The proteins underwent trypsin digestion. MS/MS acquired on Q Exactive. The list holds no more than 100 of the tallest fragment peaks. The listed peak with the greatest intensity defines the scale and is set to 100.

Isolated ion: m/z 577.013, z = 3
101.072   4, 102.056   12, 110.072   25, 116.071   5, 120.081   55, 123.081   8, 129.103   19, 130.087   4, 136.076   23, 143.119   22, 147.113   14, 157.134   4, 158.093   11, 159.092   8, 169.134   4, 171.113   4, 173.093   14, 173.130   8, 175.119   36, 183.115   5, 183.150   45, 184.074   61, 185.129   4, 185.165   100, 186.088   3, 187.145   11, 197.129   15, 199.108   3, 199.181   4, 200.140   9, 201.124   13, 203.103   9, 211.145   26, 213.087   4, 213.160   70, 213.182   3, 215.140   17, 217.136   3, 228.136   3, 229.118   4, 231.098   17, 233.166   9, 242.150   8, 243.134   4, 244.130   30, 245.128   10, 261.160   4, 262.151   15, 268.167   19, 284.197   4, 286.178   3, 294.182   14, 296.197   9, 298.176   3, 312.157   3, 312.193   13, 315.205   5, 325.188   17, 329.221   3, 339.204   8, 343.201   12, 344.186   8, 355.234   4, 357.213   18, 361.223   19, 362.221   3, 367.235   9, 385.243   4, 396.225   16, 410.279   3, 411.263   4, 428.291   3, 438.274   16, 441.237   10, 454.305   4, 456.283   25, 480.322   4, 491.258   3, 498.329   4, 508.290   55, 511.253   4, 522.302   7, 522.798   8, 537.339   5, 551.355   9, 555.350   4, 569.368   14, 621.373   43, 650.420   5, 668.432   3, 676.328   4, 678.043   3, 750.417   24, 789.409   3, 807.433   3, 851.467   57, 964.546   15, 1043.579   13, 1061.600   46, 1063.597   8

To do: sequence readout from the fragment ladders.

At charge 3+, a precursor m/z of 577.013 gives a neutral mass of 1728.017 Da.

The y ladder begins at 19.018 (water plus a proton) and is read from the C-terminus:
y1 175.119: +156.101 = R
y2 262.151: +87.032 = S
y3 361.223: +99.072 = V
y4 508.290: +147.067 = F
y5 621.373: +113.083 = L/I
y6 750.417: +129.044 = E
y7 851.467: +101.050 = T
y8 964.546: +113.079 = L/I
y9 1061.600: +97.054 = P
MH+ exceeds the last y ion by 667.42, corresponding to an unassigned stretch

Beginning at a proton (1.007), read the b ions from the N-terminus:
b2 213.160: +212.153 = a gap that may be L/I + V (this step gives no order)
b ion 498.329: +285.169 = an unassigned stretch
b ion 569.368: +71.039 = A
b ion 668.432: +99.064 = V

Reading, N- to C-terminus: <212.153><285.169>AVPLTELFVSR (unresolved stretches are given as masses). Each L may be isoleucine.

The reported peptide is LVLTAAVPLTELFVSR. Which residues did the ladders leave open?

Gap 212.153 -> LV (212.152)
Gap 285.169 -> LTA (285.169)
The whole peptide comes to 1728.019 Da, against 1728.017 measured.

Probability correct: 99%
Fragment matches: 102.056: immonium E; 120.081: immonium F; 143.119: int AV-CO; 158.093: y1-NH3+; 169.134: int VP-CO; 171.113: int AV; 173.093: int TA; 175.119: y1+; 183.150: int PL-CO; 185.165: a2+; 187.145: int LT-CO; 197.129: int VP; 203.103: int TE-CO; 211.145: int PL; 213.087: int TE-H2O; 213.160: b2+; 215.140: int LT; 231.098: int TE; 233.166: int LF-CO; 242.150: int AAV; 243.134: int EL; 244.130: int TAA; 245.128: y2-NH3+; 261.160: int LF; 262.151: y2+; 268.167: int AVP; 286.178: int LTA; 294.182: int PLT-H2O; 312.193: int PLT; 339.204: int AAVP; 343.201: int TAAV; 357.213: int LTAA; 361.223: y3+; 385.243: int VLTA; 411.263: int VPLT; 441.237: int PLTE; 480.322: b5-H2O+; 491.258: y4-NH3+; 498.329: b5+; 508.290: y4+; 522.302: y9-H2O++; 551.355: b6-H2O+; 569.368: b6+; 621.373: y5+; 650.420: b7-H2O+; 668.432: b7+; 750.417: y6+; 851.467: y7+; 964.546: y8+; 1061.600: y9+